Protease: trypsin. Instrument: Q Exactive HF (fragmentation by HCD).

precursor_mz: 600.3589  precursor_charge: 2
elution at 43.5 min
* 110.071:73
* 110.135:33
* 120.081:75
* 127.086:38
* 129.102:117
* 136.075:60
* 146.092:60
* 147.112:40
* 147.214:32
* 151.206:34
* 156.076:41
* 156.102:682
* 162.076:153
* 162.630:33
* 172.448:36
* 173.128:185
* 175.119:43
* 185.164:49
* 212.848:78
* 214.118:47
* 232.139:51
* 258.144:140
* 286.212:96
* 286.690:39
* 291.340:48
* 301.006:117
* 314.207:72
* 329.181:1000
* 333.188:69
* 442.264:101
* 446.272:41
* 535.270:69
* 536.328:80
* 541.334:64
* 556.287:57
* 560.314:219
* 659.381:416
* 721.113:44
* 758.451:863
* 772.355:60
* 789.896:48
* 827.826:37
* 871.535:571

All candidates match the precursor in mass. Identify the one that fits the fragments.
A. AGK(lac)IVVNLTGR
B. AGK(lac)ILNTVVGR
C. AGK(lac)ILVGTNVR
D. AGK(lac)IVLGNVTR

Answer A: AGK(lac)IVVNLTGR.

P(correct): 0.90
Assignments: b3 at 329.18, y7 at 758.45, y8 at 871.54, y6 at 659.38, y5 at 560.31, int(GK(lac)) at 258.14, b4 at 442.26, int(K(lac)I-CO) at 286.21, y9^2+ at 536.33, int(K(lac)I) at 314.21, y3 at 333.19, b5 at 541.33, y2 at 232.14, int(VN) at 214.12, y1 at 175.12, y4 at 446.27